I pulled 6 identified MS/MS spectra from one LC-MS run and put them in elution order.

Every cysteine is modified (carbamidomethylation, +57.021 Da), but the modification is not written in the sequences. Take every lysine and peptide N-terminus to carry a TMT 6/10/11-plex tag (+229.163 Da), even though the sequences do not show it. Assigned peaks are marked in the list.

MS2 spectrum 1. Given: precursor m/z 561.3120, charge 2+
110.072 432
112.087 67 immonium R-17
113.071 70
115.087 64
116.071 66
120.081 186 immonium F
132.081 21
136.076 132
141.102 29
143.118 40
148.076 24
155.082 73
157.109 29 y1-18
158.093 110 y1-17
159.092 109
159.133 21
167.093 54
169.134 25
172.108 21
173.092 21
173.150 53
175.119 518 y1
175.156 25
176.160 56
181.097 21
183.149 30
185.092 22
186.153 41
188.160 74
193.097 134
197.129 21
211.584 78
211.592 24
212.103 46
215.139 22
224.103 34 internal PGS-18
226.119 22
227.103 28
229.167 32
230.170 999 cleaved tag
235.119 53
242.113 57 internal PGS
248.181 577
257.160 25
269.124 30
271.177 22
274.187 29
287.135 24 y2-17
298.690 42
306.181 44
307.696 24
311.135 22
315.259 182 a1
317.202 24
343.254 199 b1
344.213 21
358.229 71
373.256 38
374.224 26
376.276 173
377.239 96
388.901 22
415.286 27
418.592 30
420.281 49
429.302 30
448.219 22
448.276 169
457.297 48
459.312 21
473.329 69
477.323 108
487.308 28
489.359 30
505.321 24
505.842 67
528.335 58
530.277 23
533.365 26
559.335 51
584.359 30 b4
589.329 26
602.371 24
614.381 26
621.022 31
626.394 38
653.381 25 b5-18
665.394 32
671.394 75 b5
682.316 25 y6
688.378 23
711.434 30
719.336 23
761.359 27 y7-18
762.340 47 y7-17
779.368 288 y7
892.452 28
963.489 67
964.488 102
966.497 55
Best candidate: LPGSSFER, very high
Order taken from the database: G3-S4, F6-E7

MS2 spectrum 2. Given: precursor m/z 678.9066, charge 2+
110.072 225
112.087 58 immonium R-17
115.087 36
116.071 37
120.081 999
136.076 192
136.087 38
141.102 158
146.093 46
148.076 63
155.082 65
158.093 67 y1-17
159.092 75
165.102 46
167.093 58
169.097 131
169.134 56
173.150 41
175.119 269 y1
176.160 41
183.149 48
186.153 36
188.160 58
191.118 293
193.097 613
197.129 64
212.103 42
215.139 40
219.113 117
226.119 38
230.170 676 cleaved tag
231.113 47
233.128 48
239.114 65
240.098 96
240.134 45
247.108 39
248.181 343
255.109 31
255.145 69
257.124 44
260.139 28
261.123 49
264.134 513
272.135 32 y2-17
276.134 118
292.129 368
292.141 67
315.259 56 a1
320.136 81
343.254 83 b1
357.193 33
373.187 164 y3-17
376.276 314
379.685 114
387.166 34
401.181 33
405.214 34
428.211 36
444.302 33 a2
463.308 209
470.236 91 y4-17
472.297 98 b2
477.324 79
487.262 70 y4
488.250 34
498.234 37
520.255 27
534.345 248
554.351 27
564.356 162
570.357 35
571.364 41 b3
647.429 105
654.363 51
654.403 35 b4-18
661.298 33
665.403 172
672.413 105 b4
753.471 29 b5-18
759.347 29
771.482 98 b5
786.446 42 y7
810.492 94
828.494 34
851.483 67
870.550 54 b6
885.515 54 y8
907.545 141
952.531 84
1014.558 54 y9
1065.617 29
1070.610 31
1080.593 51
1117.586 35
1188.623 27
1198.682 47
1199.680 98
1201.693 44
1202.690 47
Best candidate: LEVTVVPTNR, high
Order taken from the database: P7-N9

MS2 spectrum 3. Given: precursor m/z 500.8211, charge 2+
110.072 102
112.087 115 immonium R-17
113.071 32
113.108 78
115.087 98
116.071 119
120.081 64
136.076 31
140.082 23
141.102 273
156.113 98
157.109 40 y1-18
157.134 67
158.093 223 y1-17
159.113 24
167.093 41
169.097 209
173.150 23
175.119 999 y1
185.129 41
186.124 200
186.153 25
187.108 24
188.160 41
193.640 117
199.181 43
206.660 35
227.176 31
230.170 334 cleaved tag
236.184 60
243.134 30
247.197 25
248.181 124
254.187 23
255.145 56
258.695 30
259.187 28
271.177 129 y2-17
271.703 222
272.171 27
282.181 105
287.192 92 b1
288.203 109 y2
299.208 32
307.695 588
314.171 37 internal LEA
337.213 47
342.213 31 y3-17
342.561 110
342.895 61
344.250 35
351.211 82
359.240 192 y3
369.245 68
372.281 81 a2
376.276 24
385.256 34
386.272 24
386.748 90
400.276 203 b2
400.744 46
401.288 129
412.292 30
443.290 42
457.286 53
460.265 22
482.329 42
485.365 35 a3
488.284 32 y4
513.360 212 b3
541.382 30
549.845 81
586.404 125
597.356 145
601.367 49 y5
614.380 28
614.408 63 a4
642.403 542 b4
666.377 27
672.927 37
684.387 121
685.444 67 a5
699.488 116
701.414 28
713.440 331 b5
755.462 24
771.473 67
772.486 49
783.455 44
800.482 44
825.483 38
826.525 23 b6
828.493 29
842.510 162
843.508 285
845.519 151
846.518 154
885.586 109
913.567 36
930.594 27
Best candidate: GLLEAIR, very high
Order taken from the database: none

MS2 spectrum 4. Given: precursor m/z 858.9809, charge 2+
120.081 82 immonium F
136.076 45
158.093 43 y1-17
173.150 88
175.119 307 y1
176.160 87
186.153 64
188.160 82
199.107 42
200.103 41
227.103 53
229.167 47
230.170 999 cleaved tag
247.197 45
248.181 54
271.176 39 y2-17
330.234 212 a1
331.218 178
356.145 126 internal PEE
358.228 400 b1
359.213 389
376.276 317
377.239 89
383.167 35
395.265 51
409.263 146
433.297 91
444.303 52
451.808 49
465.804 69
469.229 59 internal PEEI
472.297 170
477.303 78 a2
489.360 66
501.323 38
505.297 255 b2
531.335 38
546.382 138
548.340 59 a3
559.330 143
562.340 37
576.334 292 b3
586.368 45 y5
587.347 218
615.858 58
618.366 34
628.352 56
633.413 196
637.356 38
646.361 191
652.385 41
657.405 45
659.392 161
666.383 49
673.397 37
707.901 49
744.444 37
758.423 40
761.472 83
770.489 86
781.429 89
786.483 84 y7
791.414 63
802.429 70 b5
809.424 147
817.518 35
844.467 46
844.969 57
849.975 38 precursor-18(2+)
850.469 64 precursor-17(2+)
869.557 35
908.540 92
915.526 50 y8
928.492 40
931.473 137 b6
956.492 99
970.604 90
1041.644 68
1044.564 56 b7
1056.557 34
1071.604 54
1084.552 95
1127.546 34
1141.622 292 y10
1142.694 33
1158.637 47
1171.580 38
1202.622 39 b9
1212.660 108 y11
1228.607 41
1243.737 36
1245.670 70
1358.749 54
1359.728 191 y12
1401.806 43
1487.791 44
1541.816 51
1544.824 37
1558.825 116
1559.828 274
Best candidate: QFAPEEISAQVLR, very high
Order taken from the database: P4-E5, Q10-L12
Probable co-eluting peptide: ELSSYFQSGLK, charge 2, m/z 858.98; its peaks: y1 376.276, b2 472.297, y2 489.360, y3 546.382, b3 559.330, y4 633.413, b4 646.361, y5 761.472, b5 809.424, y6 908.540, b6 956.492, y7 1071.604, b7 1084.552, y8 1158.637, b8 1171.580, b9 1228.607, y9 1245.670, y10 1358.749

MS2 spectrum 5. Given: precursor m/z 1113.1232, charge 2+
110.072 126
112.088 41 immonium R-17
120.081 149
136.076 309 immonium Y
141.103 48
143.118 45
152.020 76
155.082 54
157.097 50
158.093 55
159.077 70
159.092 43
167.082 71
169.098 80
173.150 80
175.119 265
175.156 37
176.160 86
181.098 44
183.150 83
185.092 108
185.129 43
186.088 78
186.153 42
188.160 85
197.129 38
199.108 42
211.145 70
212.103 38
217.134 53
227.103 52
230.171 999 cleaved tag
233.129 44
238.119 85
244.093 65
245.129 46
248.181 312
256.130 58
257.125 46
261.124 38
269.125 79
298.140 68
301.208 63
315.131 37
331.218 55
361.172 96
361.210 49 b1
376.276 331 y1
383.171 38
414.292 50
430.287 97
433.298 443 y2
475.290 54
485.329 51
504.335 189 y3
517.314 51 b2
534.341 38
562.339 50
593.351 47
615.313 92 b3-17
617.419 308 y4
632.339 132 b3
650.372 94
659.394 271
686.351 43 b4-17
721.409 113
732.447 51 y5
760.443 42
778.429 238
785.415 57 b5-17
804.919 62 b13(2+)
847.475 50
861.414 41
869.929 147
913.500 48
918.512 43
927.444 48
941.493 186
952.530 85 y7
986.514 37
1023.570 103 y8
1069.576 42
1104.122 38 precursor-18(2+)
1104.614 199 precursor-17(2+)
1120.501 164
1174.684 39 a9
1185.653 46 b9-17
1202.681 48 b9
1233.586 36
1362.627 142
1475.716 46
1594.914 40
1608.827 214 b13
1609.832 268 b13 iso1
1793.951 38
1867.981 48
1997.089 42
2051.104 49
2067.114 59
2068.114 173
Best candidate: MRDAVSSLIAGYDLAGK, very high
Order taken from the database: A4-I9, G11-Y12

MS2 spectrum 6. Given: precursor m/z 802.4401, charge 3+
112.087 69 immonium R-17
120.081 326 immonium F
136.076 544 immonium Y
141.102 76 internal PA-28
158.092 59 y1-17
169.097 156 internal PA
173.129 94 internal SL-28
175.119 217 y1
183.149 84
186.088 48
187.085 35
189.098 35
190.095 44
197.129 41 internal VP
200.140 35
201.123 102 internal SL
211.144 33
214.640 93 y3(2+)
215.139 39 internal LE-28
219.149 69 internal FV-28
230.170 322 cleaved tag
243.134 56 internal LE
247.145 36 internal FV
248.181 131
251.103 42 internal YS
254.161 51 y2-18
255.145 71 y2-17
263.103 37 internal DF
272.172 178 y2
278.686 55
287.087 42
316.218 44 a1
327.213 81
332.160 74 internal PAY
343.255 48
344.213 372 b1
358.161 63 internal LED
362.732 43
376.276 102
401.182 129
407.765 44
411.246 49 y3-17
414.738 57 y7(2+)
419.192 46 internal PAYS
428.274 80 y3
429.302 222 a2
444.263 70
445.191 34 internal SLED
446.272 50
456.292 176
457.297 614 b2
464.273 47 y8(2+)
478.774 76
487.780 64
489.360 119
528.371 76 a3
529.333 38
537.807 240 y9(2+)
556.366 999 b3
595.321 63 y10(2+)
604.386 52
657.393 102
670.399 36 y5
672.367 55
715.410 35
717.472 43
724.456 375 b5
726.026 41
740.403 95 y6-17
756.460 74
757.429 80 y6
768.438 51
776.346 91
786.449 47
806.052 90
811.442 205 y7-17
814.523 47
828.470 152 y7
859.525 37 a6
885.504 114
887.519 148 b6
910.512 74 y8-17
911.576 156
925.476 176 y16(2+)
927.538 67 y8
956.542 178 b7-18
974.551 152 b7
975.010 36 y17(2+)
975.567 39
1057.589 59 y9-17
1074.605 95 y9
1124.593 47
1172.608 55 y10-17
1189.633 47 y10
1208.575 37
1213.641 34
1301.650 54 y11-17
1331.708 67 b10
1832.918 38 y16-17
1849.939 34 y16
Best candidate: NIVPAYSLEDFVASLERPR, very high
Order taken from the database: P4-A5, L8-E9, L15-E16
Probable co-eluting peptide: LWQVEAQEAPIPPLDLK, charge 3, m/z 802.47; its peaks: y1 376.276, y2 489.360, b2 529.333, y3 604.386, b3 657.393, y4 717.472, b4 756.460, y5 814.523, b5 885.504, y6 911.576, b8 1213.641

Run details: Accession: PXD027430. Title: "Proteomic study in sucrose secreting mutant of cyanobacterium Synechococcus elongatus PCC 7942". Taxon: Synechococcus elongatus PCC 7942 = FACHB-805. Protein pellets digested with trypsin in ammonium bicarbonate/trifluoroethanol after TCEP/iodoacetamide; C18 StageTip cleanup; TMT labelling, pooled, SepPak cleanup; nanoLC C18 125 min gradient; Q Exactive HF-X, top-10 HCD. Sample details: strain: PCC 7942. Enzyme used for proteolysis: trypsin.